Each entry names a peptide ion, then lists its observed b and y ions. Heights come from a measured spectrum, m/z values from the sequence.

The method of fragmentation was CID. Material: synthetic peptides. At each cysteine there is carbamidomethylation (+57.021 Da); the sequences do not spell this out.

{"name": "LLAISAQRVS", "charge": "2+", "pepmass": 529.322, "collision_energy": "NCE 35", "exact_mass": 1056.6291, "mz": [205.118,227.175,298.213,324.177,361.219,380.719,411.297,416.238,427.266,472.780,476.801,489.278,498.329,560.315,569.366,647.347,697.424,760.431,831.468,853.525,944.552,952.594], "intensity": [4,25,28,1,11,2,26,10,75,7,100,17,14,21,9,80,9,23,48,18,2,3], "ann": ["y2","b2","b3","y6++","y3","y7++","b4","y8++","b8++","y9++","b9++","y4","b5","y5","b6","y6","b7","y7","y8","b8","y9","b9"]}

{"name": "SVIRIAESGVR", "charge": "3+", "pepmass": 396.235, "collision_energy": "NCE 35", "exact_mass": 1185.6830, "mz": [187.108,300.192,320.711,331.209,385.232,418.241,428.748,444.257,500.799,547.283], "intensity": [8,9,3,2,2,3,2,69,100,4], "ann": ["b2","b3","b6++","y3","b7++","y4","b8++","y8++","y9++","y5"]}

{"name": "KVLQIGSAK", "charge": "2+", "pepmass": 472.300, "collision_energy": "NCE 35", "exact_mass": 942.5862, "mz": [147.113,218.150,228.171,305.182,341.255,358.719,362.203,399.248,408.253,582.397,603.346,639.419,716.430,726.451,797.488,815.499], "intensity": [3,3,7,3,5,2,15,5,1,7,14,2,100,3,11,73], "ann": ["y1","y2","b2","y3","b3","y7++","y4","b8++","y8++","b5","y6","b6","y7","b7","b8","y8"]}

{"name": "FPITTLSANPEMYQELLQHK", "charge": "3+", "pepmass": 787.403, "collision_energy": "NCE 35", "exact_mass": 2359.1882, "mz": [245.128,284.172,358.213,384.224,412.230,448.253,459.260,525.314,529.785,560.308,595.305,638.398,659.827,673.392,708.353,760.424,765.375,767.441,800.893,831.461,844.409,895.500,900.951,945.504,951.475,1001.999,1042.557,1058.563,1107.067,1107.549,1171.599,1189.603,1302.640,1415.699,1465.703], "intensity": [4,3,8,1,4,1,4,10,1,3,4,8,3,11,17,9,11,11,11,3,55,5,41,9,51,100,2,52,2,9,3,4,3,7,1], "ann": ["b2","y2","b3","y6++","y3","y7++","b4","y4","y8++","b5","y9++","y5","y10++","b6","y11++","b7","y12++","y6","y13++","b8","y14++","y7","y15++","b9","y16++","y17++","b10","y8","y19++","b19++","b11","y9","b12","y11","b13"]}

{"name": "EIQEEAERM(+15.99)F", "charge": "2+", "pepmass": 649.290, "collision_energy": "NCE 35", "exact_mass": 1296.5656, "mz": [243.134,313.122,371.193,399.676,464.197,469.223,493.233,500.235,528.227,566.751,584.769,598.265,629.278,669.302,700.315,798.345,829.357,927.388,985.458,1055.446,1132.494], "intensity": [4,26,11,4,4,46,20,11,37,100,28,33,17,35,9,26,13,26,20,11,11], "ann": ["b2","y2","b3","y6++","y7++","y3","b8++","b4","y8++","b9++","y9++","y4","b5","y5","b6","y6","b7","y7","b8","y8","b9"]}

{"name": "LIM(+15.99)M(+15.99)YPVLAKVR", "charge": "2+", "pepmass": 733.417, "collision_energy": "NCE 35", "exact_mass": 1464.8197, "mz": [274.187,374.211,391.766,402.282,473.319,521.246,546.815,586.404,596.827,620.333,646.361,676.875,684.310,685.472,781.362,782.525,880.431,945.588,993.515,1064.552,1092.623,1192.647,1239.659,1291.715], "intensity": [5,6,1,10,16,4,5,13,1,100,9,16,19,9,2,93,5,27,6,4,20,3,4,5], "ann": ["y2","b3","y7++","y3","y4","b4","y9++","y5","b10++","y10++","b11++","y11++","b5","y6","b6","y7","b7","y8","b8","b9","y9","b10","y10","b11"]}

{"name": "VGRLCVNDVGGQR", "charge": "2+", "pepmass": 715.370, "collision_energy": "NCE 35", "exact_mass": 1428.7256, "mz": [303.178,313.198,343.194,400.216,417.220,426.282,457.729,516.289,535.774,559.275,586.313,628.314,631.316,637.325,665.836,685.381,745.359,799.424,844.427,914.451,1004.458,1013.520,1070.541,1117.542,1127.563,1255.621,1273.643], "intensity": [1,4,2,3,6,1,1,100,1,2,4,2,4,4,2,9,7,4,7,100,8,8,3,8,3,6,3], "ann": ["y2","b3","b6++","b7++","y4","b4","b8++","y5","b10++","y10++","b5","b12++","y6","y11++","y12++","b6","y7","b7","y8","b8","y9","b9","b10","y10","b11","b12","y11"]}

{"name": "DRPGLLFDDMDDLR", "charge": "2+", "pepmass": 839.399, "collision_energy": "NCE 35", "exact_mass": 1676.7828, "mz": [272.135,288.203,403.230,539.294,649.297,652.378,655.308,695.801,703.835,752.343,764.324,781.885,799.446,879.351,914.473,1026.420,1029.500,1139.504,1160.541,1275.567,1309.609,1390.594,1406.662,1503.678], "intensity": [2,36,7,2,21,2,1,2,10,1,23,100,6,2,27,3,25,3,3,23,2,68,10,3], "ann": ["b2","y2","y3","b5","y5","b6","y11++","b12++","y12++","b13++","y6","y13++","b7","y7","b8","y8","b9","y9","b10","b11","y11","b12","y12","b13"]}

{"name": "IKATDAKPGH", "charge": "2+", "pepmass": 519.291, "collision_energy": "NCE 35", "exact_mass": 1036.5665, "mz": [156.077,242.186,310.151,312.659,313.223,364.719,398.701,413.245,414.271,438.246,441.756,462.749,509.283,529.298,600.335,624.310,725.358,728.430,796.395,882.504], "intensity": [6,26,18,1,8,1,8,2,3,7,7,35,50,12,6,12,28,17,100,7], "ann": ["y1","b2","y3","y6++","b3","b7++","y8++","b8++","b4","y4","b9++","y9++","y5","b5","b6","y6","y7","b7","y8","b9"]}